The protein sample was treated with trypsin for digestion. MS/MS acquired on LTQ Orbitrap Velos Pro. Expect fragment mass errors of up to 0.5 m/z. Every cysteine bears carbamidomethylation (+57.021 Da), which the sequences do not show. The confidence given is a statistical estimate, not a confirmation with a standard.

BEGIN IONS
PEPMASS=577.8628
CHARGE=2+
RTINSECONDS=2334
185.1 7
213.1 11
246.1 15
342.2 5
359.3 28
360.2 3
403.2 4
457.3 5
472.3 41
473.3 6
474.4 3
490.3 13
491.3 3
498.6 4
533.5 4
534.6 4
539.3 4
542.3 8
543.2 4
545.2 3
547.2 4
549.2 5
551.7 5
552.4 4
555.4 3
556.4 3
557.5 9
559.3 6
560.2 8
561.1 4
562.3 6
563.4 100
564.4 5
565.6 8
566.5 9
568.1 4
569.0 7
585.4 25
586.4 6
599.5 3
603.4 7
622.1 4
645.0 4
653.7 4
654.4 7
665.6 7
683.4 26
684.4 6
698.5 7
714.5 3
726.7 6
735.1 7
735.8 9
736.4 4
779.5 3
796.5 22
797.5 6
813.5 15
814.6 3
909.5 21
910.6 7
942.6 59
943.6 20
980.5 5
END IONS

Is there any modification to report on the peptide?
None to report.

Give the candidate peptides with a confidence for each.
LVEDLLLLAR [secure, 99%]

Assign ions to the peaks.
246.1 -> y2; 359.3 -> y3; 472.3 -> y4; 585.4 -> y5; 698.5 -> y6; 813.5 -> y7; 942.6 -> y8; 213.1 -> b2; 457.3 -> b4; 683.4 -> b6; 796.5 -> b7; 909.5 -> b8; 980.5 -> b9; 185.1 -> a2; 542.3 -> a5; 360.2 -> y3 isotope; 473.3 -> y4 isotope; 586.4 -> y5 isotope; 684.4 -> b6 isotope; 797.5 -> b7 isotope; 814.6 -> y7 isotope; 910.6 -> b8 isotope; 943.6 -> y8 isotope

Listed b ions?
b2, b4, b6, b7, b8 and b9.

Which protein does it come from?
Probable sensor histidine kinase TcrY (tcrY, O69729), residues 299 to 308.